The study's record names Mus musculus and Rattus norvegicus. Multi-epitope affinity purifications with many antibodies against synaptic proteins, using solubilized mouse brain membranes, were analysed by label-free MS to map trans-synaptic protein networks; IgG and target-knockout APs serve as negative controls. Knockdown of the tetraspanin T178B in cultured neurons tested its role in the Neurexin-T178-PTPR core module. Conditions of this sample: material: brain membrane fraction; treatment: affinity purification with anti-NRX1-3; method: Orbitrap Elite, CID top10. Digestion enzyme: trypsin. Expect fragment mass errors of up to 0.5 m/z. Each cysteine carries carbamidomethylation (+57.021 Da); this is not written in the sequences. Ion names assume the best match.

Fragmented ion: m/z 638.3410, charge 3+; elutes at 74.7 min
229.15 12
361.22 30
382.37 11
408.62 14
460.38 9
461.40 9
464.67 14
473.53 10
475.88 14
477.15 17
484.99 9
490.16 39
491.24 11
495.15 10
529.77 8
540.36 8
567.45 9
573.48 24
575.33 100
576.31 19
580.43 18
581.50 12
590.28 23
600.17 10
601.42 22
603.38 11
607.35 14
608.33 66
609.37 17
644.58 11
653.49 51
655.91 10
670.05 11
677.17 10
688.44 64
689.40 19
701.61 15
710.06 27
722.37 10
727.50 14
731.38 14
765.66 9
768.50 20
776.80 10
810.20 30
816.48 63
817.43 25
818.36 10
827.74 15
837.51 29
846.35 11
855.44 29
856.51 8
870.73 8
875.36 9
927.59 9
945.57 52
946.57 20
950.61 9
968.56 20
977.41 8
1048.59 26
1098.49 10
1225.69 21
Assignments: 361.22 = y3, 460.38 = y4, 575.33 = y5, 688.44 = y6, 816.48 = y7, 945.57 = y8, 473.53 = y8++, 529.77 = y9++, 573.48 = y10++, 653.49 = y11++, 710.06 = y12++, 810.20 = y14++, 608.33 = b5, 768.50 = b6, 855.44 = b7, 968.56 = b8, 484.99 = b8++, 1225.69 = b10, 670.05 = b11++, 727.50 = b12++, 827.74 = b14++, 927.59 = y8-H2O, 475.88 = b8-H2O++, 540.36 = b9-H2O++, 576.31 = y5 isotope, 609.37 = b5 isotope, 689.40 = y6 isotope, 817.43 = y7 isotope, 856.51 = b7 isotope, 946.57 = y8 isotope
Match: FFSLICSLEQIDVTLK
Probability correct: 99%
Mods: only the fixed ones | Chemical formula: C88H141N19O26S | Theoretical neutral mass: 1912.0016 Da | Precursor mass error: -0.2 ppm | Intensity explained: 63% | Stretches of unproven order: S3-L4, L15-K16